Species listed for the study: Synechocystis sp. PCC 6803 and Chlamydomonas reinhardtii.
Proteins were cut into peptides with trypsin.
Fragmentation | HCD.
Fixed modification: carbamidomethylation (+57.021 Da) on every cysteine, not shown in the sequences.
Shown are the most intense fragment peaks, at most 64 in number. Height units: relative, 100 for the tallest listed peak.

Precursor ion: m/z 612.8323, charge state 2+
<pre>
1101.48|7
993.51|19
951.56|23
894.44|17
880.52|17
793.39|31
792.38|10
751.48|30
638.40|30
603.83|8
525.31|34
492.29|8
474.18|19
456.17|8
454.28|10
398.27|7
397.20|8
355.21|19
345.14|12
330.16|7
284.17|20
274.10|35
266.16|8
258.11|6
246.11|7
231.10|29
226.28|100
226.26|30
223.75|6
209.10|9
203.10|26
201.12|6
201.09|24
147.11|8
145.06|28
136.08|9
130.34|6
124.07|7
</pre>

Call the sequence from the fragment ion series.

The precursor m/z of 612.8323 at charge 2+ translates to a neutral mass of 1223.650 Da.

Beginning at water plus a proton (19.018), read the y ions from the C-terminus:
y1 147.11: +128.09 = K
y2 284.17: +137.06 = H
y3 355.21: +71.04 = A
y4 454.28: +99.07 = V
y5 525.31: +71.03 = A
y6 638.40: +113.09 = L/I
y7 751.48: +113.08 = L/I
y8 880.52: +129.04 = E
y9 951.56: +71.04 = A
Subtracting the last y ion from MH+: 273.10 = perhaps C(+57.02) + L/I, or S + W (order unknown)

Here is the b series, read from the N-terminus and starting from a proton (1.007):
b2 145.06: +144.05 = perhaps G + S (order unknown)
b3 274.10: +129.04 = E
b4 345.14: +71.04 = A
b5 474.18: +129.04 = E

So far the sequence reads [144.05]EAELLAVAHK, with masses in place of the unread parts. L = Leu or Ile.

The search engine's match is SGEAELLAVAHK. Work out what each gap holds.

The gap of 144.05 is SG, calculated 144.053.
Its calculated mass is 1223.651 Da, and the precursor gives 1223.650.

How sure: 99%
Marked peaks:
m/z 145.06: b(2)
m/z 147.11: y(1)
m/z 201.09: int(EA)
m/z 209.10: int(AH)
m/z 246.11: a(3)
m/z 258.11: int(GEA)
m/z 266.16: y(2)-H2O
m/z 274.10: b(3)
m/z 284.17: y(2)
m/z 345.14: b(4)
m/z 355.21: y(3)
m/z 454.28: y(4)
m/z 456.17: b(5)-H2O
m/z 474.18: b(5)
m/z 525.31: y(5)
m/z 603.83: precursor-H2O(2+)
m/z 638.40: y(6)
m/z 751.48: y(7)
m/z 880.52: y(8)
m/z 951.56: y(9)